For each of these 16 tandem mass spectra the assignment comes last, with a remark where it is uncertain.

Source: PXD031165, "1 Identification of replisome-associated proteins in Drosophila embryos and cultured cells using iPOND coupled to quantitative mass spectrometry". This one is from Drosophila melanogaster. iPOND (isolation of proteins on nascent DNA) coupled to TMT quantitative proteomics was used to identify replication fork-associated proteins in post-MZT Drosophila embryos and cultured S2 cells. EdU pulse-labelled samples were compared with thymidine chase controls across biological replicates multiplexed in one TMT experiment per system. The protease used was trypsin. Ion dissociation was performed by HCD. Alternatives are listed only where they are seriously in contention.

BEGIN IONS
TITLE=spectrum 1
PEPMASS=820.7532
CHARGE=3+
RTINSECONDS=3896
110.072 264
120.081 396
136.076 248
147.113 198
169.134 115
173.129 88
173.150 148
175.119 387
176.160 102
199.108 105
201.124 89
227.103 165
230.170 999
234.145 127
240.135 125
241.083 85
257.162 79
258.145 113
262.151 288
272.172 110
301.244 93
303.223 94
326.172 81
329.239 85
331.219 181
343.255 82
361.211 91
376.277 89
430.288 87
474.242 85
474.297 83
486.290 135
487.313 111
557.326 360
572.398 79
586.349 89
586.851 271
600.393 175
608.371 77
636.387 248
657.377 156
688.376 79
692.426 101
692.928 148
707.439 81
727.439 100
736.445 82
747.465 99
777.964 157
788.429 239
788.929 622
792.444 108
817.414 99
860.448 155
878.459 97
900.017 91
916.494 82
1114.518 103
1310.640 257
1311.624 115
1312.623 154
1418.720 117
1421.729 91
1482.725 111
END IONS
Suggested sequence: [+229.1629]-NAAAFSSVVAPTTDDEIVHER with an M+2 precursor (0.55)
What each peak is: 175.119 = y1; 1311.624 = y11; 486.290 = b3; 557.326 = b4; 878.459 = b7; 860.448 = b7-H2O; 110.072 = H immonium; 120.081 = F immonium; 230.170 = whole tag; 1312.623 = y11 13C

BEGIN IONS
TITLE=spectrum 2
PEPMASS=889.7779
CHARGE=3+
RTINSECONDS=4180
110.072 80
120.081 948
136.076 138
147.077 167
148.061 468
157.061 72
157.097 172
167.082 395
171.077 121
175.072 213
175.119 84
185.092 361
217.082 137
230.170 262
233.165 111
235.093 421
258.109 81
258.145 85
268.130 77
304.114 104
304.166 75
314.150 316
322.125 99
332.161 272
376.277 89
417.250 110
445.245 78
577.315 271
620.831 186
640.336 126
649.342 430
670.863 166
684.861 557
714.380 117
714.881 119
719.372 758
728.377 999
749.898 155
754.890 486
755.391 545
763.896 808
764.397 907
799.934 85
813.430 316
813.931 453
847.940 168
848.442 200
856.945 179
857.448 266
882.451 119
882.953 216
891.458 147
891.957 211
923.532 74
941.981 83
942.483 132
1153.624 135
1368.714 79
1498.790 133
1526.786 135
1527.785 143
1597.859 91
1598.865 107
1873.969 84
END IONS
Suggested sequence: [+229.1629]-RIFYNTESGASAVSSTPSFISSE with an M+1 precursor (0.99)
Monoisotopic mass: 2665.3074 Da | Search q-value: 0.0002 | Taxon: Drosophila melanogaster
What each peak is: 148.061 = y1; 235.093 = y2; 322.125 = y3; 923.532 = b5; 1153.624 = b7; 577.315 = b7++; 620.831 = b8++; 649.342 = b9++; 1368.714 = b10; 684.861 = b10++; 728.377 = b11++; 1526.786 = b12; 763.896 = b12++; 813.430 = b13++; 856.945 = b14++; 217.082 = y2-H2O; 304.114 = y3-H2O; 640.336 = b9-H2O++; 719.372 = b11-H2O++; 754.890 = b12-H2O++; 847.940 = b14-H2O++; 891.458 = b15-H2O++; 891.957 = b15-NH3++; 941.981 = b16-H2O++; 1498.790 = a12; 147.077 = int. SS-CO; 157.061 = int. SS-H2O; 157.097 = int. PS-CO; 167.082 = int. PS-H2O; 175.072 = int. SS; 185.092 = int. PS; 258.145 = int. SAV; 314.150 = int. PSF-H2O; 332.161 = int. PSF; 445.245 = int. PSFI; 120.081 = F immonium; 136.076 = Y immonium; 230.170 = whole tag; 755.391 = b12-H2O++ 13C; 764.397 = b12++ 13C; 813.931 = b13++ 13C; 848.442 = b14-H2O++ 13C; 857.448 = b14++ 13C; 942.483 = b16-H2O++ 13C; 1527.785 = b12 13C

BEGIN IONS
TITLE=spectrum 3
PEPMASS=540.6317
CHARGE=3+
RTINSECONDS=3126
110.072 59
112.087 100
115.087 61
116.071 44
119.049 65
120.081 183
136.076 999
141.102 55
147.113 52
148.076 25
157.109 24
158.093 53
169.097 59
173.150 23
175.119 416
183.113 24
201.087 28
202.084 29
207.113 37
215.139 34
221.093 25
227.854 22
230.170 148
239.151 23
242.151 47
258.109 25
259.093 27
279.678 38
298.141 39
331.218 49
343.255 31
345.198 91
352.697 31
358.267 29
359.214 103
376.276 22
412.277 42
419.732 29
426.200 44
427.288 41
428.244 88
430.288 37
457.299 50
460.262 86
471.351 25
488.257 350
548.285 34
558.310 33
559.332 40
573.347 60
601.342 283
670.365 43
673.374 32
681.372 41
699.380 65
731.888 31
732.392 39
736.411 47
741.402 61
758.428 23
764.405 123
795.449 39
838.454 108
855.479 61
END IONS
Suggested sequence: [+229.1629]-EELYPAEQVRR with an M+1 precursor (0.99)
Monoisotopic mass: 1617.8678 Da | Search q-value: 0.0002 | Taxon: Drosophila melanogaster
What each peak is: 175.119 = y1; 331.218 = y2; 430.288 = y3; 279.678 = y4++; 758.428 = y6; 855.479 = y7; 428.244 = y7++; 359.214 = b1; 488.257 = b2; 601.342 = b3; 764.405 = b4; 157.109 = y1-H2O; 158.093 = y1-NH3; 412.277 = y3-H2O; 670.365 = y5-NH3; 741.402 = y6-NH3; 838.454 = y7-NH3; 419.732 = y7-NH3++; 460.262 = a2; 573.347 = a3; 736.411 = a4; 141.102 = int. PA-CO; 169.097 = int. PA; 201.087 = int. AE; 258.109 = int. EQ; 298.141 = int. PAE; 426.200 = int. PAEQ; 681.372 = int. PAEQVR; 112.087 = R-NH3 immonium; 136.076 = Y immonium; 230.170 = whole tag

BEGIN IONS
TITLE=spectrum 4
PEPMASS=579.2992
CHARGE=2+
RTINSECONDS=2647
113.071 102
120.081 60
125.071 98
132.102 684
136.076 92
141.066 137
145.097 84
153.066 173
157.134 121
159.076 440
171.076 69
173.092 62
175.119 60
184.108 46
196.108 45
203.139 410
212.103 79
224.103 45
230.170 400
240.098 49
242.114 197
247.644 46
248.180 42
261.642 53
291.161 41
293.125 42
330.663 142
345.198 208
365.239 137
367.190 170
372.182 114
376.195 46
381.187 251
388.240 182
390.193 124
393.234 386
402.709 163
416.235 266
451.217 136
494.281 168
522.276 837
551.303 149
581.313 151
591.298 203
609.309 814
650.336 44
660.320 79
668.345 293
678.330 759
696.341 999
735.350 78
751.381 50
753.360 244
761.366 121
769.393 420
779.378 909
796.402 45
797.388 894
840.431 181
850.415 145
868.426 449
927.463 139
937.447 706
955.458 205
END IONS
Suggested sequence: [+229.1629]-YESSTASAL (0.99)
Monoisotopic mass: 1156.5815 Da | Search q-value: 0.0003 | Taxon: Drosophila melanogaster | Peptide ends: one end was not made by the enzyme
What each peak is: 132.102 = y1; 203.139 = y2; 393.234 = b1; 522.276 = b2; 609.309 = b3; 696.341 = b4; 797.388 = b5; 868.426 = b6; 955.458 = b7; 591.298 = b3-H2O; 678.330 = b4-H2O; 779.378 = b5-H2O; 850.415 = b6-H2O; 937.447 = b7-H2O; 365.239 = a1; 494.281 = a2; 581.313 = a3; 668.345 = a4; 769.393 = a5; 840.431 = a6; 927.463 = a7; 141.066 = int. AS-H2O; 145.097 = int. TA-CO; 159.076 = int. AS; 173.092 = int. TA; 136.076 = Y immonium; 230.170 = whole tag

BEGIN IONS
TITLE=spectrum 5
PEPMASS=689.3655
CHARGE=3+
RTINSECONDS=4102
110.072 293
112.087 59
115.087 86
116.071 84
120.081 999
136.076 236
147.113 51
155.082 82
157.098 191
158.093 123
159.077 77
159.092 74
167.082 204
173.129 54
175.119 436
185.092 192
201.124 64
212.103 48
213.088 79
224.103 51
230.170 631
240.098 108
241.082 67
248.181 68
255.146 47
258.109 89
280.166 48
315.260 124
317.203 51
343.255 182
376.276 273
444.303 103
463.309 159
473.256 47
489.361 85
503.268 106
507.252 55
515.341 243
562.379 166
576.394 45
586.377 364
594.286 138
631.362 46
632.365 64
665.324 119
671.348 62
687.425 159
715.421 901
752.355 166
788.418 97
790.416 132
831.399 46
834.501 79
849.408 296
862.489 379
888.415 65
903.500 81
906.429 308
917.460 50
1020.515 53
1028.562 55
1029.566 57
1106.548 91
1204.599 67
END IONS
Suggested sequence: [+229.1629]-LTAAEFPSLGPSASASSSR with an M+1 precursor (0.99)
Monoisotopic mass: 2064.0690 Da | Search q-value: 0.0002
What each peak is: 175.119 = y1; 507.252 = y5; 594.286 = y6; 665.324 = y7; 752.355 = y8; 849.408 = y9; 906.429 = y10; 1106.548 = y12; 343.255 = b1; 444.303 = b2; 515.341 = b3; 586.377 = b4; 715.421 = b5; 862.489 = b6; 158.093 = y1-NH3; 831.399 = y9-H2O; 888.415 = y10-H2O; 1028.562 = b8-H2O; 315.260 = a1; 687.425 = a5; 155.082 = int. GP; 157.098 = int. PS-CO; 159.077 = int. SA; 167.082 = int. PS-H2O; 173.129 = int. SL-CO; 185.092 = int. PS; 201.124 = int. SL; 112.087 = R-NH3 immonium; 120.081 = F immonium; 230.170 = whole tag; 1029.566 = b8-H2O 13C

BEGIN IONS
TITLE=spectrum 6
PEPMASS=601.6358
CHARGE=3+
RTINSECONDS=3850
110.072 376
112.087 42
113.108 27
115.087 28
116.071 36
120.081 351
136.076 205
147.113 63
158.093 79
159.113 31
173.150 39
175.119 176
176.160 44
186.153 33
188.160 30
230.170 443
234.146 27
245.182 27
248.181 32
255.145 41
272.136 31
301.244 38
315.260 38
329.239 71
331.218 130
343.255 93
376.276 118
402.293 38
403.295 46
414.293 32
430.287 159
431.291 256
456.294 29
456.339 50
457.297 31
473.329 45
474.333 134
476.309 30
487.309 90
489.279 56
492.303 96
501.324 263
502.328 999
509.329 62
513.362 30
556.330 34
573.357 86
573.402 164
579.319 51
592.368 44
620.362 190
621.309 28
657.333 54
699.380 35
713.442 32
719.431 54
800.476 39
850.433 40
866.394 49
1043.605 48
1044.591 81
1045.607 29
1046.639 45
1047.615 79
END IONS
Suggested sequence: [+229.1629]-DEFMNHVNELAPR with an M+2 precursor (0.30)
What each peak is: 175.119 = y1; 456.294 = y4; 699.380 = y6; 621.309 = b3; 866.394 = b5; 158.093 = y1-NH3; 255.145 = y2-NH3; 110.072 = H immonium; 112.087 = R-NH3 immonium; 120.081 = F immonium; 230.170 = whole tag

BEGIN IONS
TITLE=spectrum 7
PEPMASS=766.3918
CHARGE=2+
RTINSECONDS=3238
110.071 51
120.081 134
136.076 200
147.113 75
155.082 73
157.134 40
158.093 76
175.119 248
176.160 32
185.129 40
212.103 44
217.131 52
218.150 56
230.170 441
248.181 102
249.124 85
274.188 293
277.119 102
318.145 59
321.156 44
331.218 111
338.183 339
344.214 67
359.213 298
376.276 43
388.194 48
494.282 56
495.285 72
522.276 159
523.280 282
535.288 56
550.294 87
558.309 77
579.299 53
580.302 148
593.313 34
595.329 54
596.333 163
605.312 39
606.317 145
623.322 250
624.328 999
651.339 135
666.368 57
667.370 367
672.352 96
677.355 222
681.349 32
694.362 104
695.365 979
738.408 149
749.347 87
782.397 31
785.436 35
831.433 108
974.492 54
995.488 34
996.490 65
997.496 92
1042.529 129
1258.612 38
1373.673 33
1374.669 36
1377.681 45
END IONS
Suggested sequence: [+229.1629]-NVDNITQEDVR (0.55)
What each peak is: 175.119 = y1; 274.188 = y2; 974.492 = y8; 344.214 = b1; 558.309 = b3; 672.352 = b4; 785.436 = b5; 1258.612 = b9; 158.093 = y1-NH3; 230.170 = whole tag

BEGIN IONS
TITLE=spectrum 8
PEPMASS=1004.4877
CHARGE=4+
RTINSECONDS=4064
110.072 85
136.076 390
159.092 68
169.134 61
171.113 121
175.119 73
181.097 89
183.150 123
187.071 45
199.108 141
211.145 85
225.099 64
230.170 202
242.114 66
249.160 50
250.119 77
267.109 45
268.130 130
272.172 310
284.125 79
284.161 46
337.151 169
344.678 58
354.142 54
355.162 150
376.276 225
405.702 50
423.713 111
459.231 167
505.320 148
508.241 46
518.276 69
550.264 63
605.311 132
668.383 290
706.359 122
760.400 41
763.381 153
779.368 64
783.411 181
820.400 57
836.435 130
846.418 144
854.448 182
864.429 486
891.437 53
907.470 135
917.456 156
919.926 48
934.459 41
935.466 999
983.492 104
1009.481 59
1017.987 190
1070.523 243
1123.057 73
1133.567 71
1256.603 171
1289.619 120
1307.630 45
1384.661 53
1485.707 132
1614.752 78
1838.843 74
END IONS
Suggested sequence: [+229.1629]-SNSSTGTAPTSSYIGEPLPVSHETQWSEADYEK[+229.1629] with an M+1 precursor (0.99)
Monoisotopic mass: 4012.9220 Da | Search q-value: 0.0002
What each peak is: 376.276 = y1; 505.320 = y2; 668.383 = y3; 783.411 = y4; 854.448 = y5; 983.492 = y6; 1070.523 = y7; 1256.603 = y8; 1384.661 = y9; 1485.707 = y10; 1614.752 = y11; 1838.843 = y13; 919.926 = y13++; 1017.987 = y15++; 1123.057 = y17++; 518.276 = b3; 605.311 = b4; 706.359 = b5; 763.381 = b6; 864.429 = b7; 935.466 = b8; 1133.567 = b10; 1307.630 = b12; 836.435 = y5-H2O; 1009.481 = y15-NH3++; 846.418 = b7-H2O; 917.456 = b8-H2O; 1289.619 = b12-H2O; 907.470 = a8; 171.113 = int. IG; 181.097 = int. PT-H2O; 183.150 = int. PL-CO; 187.071 = int. GE; 199.108 = int. PT; 211.145 = int. PL; 225.099 = int. SH; 267.109 = int. HE; 284.125 = int. GEP; 284.161 = int. PVS; 354.142 = int. SHE; 550.264 = int. PVSHE; 110.072 = H immonium; 136.076 = Y immonium; 159.092 = W immonium; 230.170 = whole tag

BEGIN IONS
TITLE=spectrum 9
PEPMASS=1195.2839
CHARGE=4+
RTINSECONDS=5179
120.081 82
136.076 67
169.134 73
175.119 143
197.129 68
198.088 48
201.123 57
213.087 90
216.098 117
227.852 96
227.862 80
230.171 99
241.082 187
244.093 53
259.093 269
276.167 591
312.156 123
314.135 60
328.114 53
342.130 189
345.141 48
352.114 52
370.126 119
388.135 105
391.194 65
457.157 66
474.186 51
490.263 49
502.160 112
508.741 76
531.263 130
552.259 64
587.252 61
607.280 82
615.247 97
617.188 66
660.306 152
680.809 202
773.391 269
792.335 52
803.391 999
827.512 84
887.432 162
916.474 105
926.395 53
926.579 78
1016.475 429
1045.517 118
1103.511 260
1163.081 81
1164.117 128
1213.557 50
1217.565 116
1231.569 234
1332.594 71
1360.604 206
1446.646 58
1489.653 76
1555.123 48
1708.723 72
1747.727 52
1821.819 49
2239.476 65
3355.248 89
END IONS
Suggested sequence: [+229.1629]-EGDELNESQEEEEVALPVDPEDC[+57.0215]ILDFNDGDEIPSEVDTR with an M+1 precursor (0.99)
Monoisotopic mass: 4776.1083 Da | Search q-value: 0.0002 | Taxon: Drosophila melanogaster
What each peak is: 175.119 = y1; 276.167 = y2; 391.194 = y3; 490.263 = y4; 803.391 = y7; 916.474 = y8; 1045.517 = y9; 1217.565 = y11; 1332.594 = y12; 1446.646 = y13; 1708.723 = y15; 1821.819 = y16; 531.263 = b3; 660.306 = b4; 773.391 = b5; 887.432 = b6; 1016.475 = b7; 1103.511 = b8; 1231.569 = b9; 1360.604 = b10; 1489.653 = b11; 1747.727 = b13; 1213.557 = b9-H2O; 169.134 = int. PV-CO; 197.129 = int. PV; 198.088 = int. SQ-H2O; 213.087 = int. DP; 216.098 = int. SQ; 241.082 = int. EE-H2O; 244.093 = int. NE; 259.093 = int. EE; 312.156 = int. PVD; 314.135 = int. PSE; 342.130 = int. DPE; 345.141 = int. ESQ; 370.126 = int. EEE-H2O; 388.135 = int. EEE; 457.157 = int. DPED; 474.186 = int. ESQE; 502.160 = int. PEDC[+57.0215]; 615.247 = int. PEDC[+57.0215]I; 120.081 = F immonium; 230.171 = whole tag

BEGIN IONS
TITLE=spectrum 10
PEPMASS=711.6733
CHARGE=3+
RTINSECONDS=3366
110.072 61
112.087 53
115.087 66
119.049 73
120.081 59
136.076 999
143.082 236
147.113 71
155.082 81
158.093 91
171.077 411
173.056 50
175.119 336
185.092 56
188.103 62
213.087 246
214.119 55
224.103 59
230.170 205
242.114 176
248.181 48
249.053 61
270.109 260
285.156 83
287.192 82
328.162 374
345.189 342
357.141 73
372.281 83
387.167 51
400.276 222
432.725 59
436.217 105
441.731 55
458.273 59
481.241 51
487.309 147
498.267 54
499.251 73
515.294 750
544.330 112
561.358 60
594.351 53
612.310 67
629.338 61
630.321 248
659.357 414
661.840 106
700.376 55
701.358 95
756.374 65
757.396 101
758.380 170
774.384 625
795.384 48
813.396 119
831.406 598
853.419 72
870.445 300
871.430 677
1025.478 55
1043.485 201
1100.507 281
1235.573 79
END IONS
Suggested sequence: [+229.1629]-GLSGDDGPDGYP[+15.9949]GANGLP[+15.9949]GR (0.75)
What each peak is: 175.119 = y1; 345.189 = y3; 458.273 = y4; 515.294 = y5; 629.338 = y6; 700.376 = y7; 757.396 = y8; 870.445 = y9; 287.192 = b1; 400.276 = b2; 487.309 = b3; 544.330 = b4; 659.357 = b5; 774.384 = b6; 831.406 = b7; 1043.485 = b9; 1100.507 = b10; 158.093 = y1-NH3; 328.162 = y3-NH3; 498.267 = y5-NH3; 612.310 = y6-NH3; 853.419 = y9-NH3; 756.374 = b6-H2O; 813.396 = b7-H2O; 1025.478 = b9-H2O; 372.281 = a2; 143.082 = int. P[+15.9949]G-CO; 155.082 = int. GP; 171.077 = int. P[+15.9949]G; 173.056 = int. GD; 185.092 = int. PD-CO; 213.087 = int. PD; 242.114 = int. P[+15.9949]GA; 270.109 = int. DGP; 285.156 = int. NGL; 112.087 = R-NH3 immonium; 136.076 = Y immonium; 230.170 = whole tag

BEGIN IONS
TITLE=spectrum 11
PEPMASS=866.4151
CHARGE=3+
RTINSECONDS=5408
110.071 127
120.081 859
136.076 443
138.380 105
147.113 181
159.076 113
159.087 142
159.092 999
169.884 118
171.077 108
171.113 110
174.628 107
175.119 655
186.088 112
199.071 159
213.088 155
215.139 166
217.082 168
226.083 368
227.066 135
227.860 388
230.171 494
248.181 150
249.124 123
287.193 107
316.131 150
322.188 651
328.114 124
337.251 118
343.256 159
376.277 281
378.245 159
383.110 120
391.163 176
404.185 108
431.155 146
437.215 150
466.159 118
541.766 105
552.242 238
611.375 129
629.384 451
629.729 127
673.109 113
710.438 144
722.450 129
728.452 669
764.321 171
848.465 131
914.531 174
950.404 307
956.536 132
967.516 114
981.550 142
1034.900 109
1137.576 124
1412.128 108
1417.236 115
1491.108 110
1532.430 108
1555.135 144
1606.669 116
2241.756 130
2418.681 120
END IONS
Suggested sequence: [+229.1629]-IAGGTVWEDTSLADWPDDDFR with an M+2 precursor (0.99)
Monoisotopic mass: 2594.2128 Da | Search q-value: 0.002 | Taxon: Drosophila melanogaster
What each peak is: 175.119 = y1; 322.188 = y2; 437.215 = y3; 552.242 = y4; 764.321 = y6; 950.404 = y7; 343.256 = b1; 629.384 = b5; 728.452 = b6; 914.531 = b7; 611.375 = b5-H2O; 710.438 = b6-H2O; 159.076 = int. GT; 186.088 = int. AGG; 199.071 = int. DT-H2O; 213.088 = int. PD; 217.082 = int. DT; 316.131 = int. WE; 328.114 = int. PDD; 431.155 = int. WED; 120.081 = F immonium; 159.092 = W immonium; 230.171 = whole tag

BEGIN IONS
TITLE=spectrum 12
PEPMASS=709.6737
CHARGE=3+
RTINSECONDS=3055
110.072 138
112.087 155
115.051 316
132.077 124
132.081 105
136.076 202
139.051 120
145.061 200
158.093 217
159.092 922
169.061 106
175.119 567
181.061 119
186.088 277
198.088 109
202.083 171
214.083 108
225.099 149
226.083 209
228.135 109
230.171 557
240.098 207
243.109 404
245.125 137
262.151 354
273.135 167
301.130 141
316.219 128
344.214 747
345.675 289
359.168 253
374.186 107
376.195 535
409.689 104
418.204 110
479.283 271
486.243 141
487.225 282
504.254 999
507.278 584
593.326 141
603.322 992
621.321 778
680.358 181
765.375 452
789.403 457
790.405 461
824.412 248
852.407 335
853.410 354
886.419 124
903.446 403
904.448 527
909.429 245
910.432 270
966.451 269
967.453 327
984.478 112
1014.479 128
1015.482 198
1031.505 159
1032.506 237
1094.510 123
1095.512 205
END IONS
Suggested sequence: [+229.1629]-NYNSGSGGQQNWVQNSR with an M+2 precursor (0.99)
Monoisotopic mass: 2123.9936 Da | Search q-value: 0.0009
What each peak is: 175.119 = y1; 262.151 = y2; 376.195 = y3; 504.254 = y4; 603.322 = y5; 789.403 = y6; 903.446 = y7; 1031.505 = y8; 344.214 = b1; 507.278 = b2; 621.321 = b3; 765.375 = b5; 852.407 = b6; 909.429 = b7; 966.451 = b8; 1094.510 = b9; 158.093 = y1-NH3; 245.125 = y2-NH3; 359.168 = y3-NH3; 486.243 = y4-H2O; 487.225 = y4-NH3; 886.419 = y7-NH3; 1014.479 = y8-NH3; 316.219 = a1; 479.283 = a2; 593.326 = a3; 824.412 = a6; 115.051 = int. GG; 145.061 = int. SG; 186.088 = int. GQ; 202.083 = int. NS; 228.135 = int. VQ; 243.109 = int. QN; 273.135 = int. NW-CO; 301.130 = int. NW; 112.087 = R-NH3 immonium; 136.076 = Y immonium; 159.092 = W immonium; 230.171 = whole tag; 790.405 = y6 13C; 853.410 = b6 13C; 904.448 = y7 13C; 910.432 = b7 13C; 967.453 = b8 13C; 1015.482 = y8-NH3 13C; 1032.506 = y8 13C; 1095.512 = b9 13C

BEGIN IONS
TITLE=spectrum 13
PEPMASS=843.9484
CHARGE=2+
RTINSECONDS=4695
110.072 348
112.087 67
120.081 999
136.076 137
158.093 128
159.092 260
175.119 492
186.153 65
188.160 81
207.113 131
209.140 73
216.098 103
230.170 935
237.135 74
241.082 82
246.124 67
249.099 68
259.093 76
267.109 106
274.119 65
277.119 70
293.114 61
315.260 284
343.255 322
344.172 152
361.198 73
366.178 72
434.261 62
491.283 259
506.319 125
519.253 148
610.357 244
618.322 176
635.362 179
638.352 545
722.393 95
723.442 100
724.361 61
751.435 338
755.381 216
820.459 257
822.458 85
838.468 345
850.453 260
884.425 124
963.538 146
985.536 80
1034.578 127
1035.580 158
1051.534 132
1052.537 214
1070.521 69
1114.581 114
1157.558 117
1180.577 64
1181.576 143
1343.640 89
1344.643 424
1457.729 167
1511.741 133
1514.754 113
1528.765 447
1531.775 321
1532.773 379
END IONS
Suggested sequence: [+229.1629]-LYESQLAFGSWR with an M+1 precursor (0.99)
Monoisotopic mass: 1684.8776 Da | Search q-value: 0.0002
What each peak is: 175.119 = y1; 361.198 = y2; 1051.534 = y9; 1180.577 = y10; 1343.640 = y11; 343.255 = b1; 506.319 = b2; 635.362 = b3; 722.393 = b4; 850.453 = b5; 963.538 = b6; 1034.578 = b7; 158.093 = y1-NH3; 344.172 = y2-NH3; 315.260 = a1; 822.458 = a5; 112.087 = R-NH3 immonium; 120.081 = F immonium; 136.076 = Y immonium; 159.092 = W immonium; 230.170 = whole tag; 1035.580 = b7 13C; 1052.537 = y9 13C; 1181.576 = y10 13C; 1344.643 = y11 13C

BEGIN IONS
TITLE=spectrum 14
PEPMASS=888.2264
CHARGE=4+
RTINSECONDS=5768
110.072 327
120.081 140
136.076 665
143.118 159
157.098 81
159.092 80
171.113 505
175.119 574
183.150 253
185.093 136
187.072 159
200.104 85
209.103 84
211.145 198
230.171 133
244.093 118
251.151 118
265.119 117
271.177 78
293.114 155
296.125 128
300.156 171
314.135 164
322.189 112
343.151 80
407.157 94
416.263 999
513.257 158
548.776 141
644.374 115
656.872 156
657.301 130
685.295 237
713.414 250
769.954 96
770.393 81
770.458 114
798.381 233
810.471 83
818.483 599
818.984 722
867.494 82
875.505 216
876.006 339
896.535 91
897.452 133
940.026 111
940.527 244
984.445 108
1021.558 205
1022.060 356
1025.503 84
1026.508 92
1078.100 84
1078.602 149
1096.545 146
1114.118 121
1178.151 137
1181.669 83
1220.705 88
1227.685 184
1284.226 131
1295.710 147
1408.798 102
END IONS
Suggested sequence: LGEPSEYAHLVQAIYENPLLNGEVIRIDGALR (0.90)
Monoisotopic mass: 3548.8627 Da | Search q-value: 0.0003 | Taxon: Drosophila melanogaster
What each peak is: 175.119 = y1; 416.263 = y4; 644.374 = y6; 656.872 = y12++; 713.414 = y13++; 769.954 = y14++; 818.483 = y15++; 875.505 = y16++; 940.026 = y17++; 1021.558 = y18++; 1078.100 = y19++; 171.113 = b2; 300.156 = b3; 984.445 = b9; 271.177 = y2-NH3; 896.535 = y8-NH3; 1181.669 = y11-NH3; 1295.710 = y12-NH3; 1408.798 = y13-NH3; 143.118 = a2; 157.098 = int. PS-CO; 183.150 = int. PL-CO; 185.093 = int. PS; 187.072 = int. GE; 200.104 = int. QA; 209.103 = int. AH; 211.145 = int. PL; 244.093 = int. EN; 251.151 = int. HL; 265.119 = int. EY-CO; 293.114 = int. EY; 296.125 = int. EPS-H2O; 314.135 = int. EPS; 322.189 = int. AHL; 407.157 = int. YEN; 685.295 = int. PSEYAH; 110.072 = H immonium; 136.076 = Y immonium; 770.458 = y14++ 13C; 818.984 = y15++ 13C; 876.006 = y16++ 13C; 940.527 = y17++ 13C; 1022.060 = y18++ 13C; 1078.602 = y19++ 13C

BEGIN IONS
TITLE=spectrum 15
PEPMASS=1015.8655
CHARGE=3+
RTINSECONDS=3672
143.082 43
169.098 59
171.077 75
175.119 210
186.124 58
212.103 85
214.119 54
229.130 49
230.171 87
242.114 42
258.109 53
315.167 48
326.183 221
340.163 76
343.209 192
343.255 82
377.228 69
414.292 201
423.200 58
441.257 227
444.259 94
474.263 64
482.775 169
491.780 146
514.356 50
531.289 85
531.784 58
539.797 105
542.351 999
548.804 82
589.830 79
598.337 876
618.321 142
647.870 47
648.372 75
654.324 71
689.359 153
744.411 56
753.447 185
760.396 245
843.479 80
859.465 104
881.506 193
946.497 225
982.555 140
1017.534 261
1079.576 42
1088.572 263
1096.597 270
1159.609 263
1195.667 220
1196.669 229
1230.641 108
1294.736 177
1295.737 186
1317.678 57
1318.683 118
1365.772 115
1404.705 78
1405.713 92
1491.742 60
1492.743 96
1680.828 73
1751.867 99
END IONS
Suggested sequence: [+229.1629]-LAQPNQTNVVASTSSSAAAASVAASSTPAR with an M+1 precursor (0.99)
Monoisotopic mass: 3043.5737 Da | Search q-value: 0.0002 | Taxon: Drosophila melanogaster
What each peak is: 175.119 = y1; 343.209 = y3; 444.259 = y4; 531.289 = y5; 618.321 = y6; 689.359 = y7; 760.396 = y8; 859.465 = y9; 946.497 = y10; 1017.534 = y11; 1088.572 = y12; 1159.609 = y13; 1230.641 = y14; 1317.678 = y15; 1404.705 = y16; 1491.742 = y17; 343.255 = b1; 414.292 = b2; 542.351 = b3; 753.447 = b5; 881.506 = b6; 982.555 = b7; 1096.597 = b8; 1195.667 = b9; 1294.736 = b10; 1365.772 = b11; 229.130 = y2-NH3; 326.183 = y3-NH3; 214.119 = y4-NH3++; 1079.576 = b8-NH3; 514.356 = a3; 143.082 = int. AA; 169.098 = int. PA; 212.103 = int. PN; 315.167 = int. TNV; 340.163 = int. QPN; 654.324 = int. PNQTNV; 230.171 = whole tag; 1196.669 = b9 13C; 1295.737 = b10 13C; 1318.683 = y15 13C; 1405.713 = y16 13C; 1492.743 = y17 13C

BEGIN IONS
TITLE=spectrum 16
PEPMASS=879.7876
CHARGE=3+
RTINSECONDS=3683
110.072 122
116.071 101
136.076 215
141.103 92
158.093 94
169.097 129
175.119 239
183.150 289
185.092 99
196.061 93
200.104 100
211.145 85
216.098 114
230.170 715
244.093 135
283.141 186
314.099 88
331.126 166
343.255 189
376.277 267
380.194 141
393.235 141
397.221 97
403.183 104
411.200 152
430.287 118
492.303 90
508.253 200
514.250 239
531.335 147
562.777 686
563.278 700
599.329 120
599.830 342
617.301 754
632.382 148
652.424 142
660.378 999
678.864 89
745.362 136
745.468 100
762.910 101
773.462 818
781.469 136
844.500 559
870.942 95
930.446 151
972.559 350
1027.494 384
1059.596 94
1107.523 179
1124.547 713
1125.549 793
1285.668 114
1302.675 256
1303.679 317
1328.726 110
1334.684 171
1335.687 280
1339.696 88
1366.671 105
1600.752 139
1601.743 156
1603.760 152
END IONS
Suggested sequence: [+229.1629]-LSTELAQSQDPLPPGQQPSSGNR with an M+1 precursor (0.99)
Monoisotopic mass: 2635.3405 Da | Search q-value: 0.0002 | Taxon: Drosophila melanogaster
What each peak is: 175.119 = y1; 617.301 = y6; 745.362 = y7; 930.446 = y9; 1027.494 = y10; 514.250 = y10++; 1124.547 = y11; 562.777 = y11++; 1334.684 = y13; 343.255 = b1; 430.287 = b2; 531.335 = b3; 660.378 = b4; 773.462 = b5; 844.500 = b6; 972.559 = b7; 1059.596 = b8; 1302.675 = b10; 158.093 = y1-NH3; 1107.523 = y11-NH3; 632.382 = a4; 745.468 = a5; 183.150 = int. PL-CO; 185.092 = int. PS; 200.104 = int. AQ; 211.145 = int. PL; 216.098 = int. QS; 244.093 = int. QD; 283.141 = int. PGQ; 331.126 = int. SQD; 380.194 = int. PPGQ; 411.200 = int. PGQQ; 508.253 = int. PPGQQ; 230.170 = whole tag; 563.278 = y11++ 13C; 1125.549 = y11 13C; 1303.679 = b10 13C; 1335.687 = y13 13C